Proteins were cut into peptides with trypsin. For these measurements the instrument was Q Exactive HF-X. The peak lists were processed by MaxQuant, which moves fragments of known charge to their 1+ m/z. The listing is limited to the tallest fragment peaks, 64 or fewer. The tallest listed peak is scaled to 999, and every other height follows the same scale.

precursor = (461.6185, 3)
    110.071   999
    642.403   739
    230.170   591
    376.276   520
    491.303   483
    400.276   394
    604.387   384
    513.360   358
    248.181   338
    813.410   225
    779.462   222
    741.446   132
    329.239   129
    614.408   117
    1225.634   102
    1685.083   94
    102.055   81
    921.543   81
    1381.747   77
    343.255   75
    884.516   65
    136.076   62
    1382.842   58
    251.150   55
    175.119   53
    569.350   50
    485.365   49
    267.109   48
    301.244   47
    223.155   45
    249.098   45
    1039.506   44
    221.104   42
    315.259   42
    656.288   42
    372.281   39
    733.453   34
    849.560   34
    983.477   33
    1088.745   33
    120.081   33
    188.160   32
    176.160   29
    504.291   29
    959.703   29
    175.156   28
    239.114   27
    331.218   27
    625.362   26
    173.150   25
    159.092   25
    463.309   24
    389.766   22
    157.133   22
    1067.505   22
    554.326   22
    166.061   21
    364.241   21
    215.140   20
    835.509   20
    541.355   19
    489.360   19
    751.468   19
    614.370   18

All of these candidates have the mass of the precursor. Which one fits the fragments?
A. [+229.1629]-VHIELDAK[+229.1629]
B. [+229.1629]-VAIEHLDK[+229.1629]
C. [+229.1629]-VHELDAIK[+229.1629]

B

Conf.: 0.99
Matched peaks: 102.06 imm(E); 110.07 imm(H); 223.16 int. HL-CO; 230.17 whole tag; 239.11 int. EH-CO; 249.10 int. EH-H2O; 251.15 int. HL; 267.11 int. EH; 301.24 a1; 329.24 b1; 372.28 a2; 376.28 y1; 400.28 b2; 485.37 a3; 491.30 y2; 504.29 b7++; 513.36 b3; 604.39 y3; 614.41 a4; 642.40 b4; 741.45 y4; 751.47 a5; 779.46 b5; 1382.84 precursor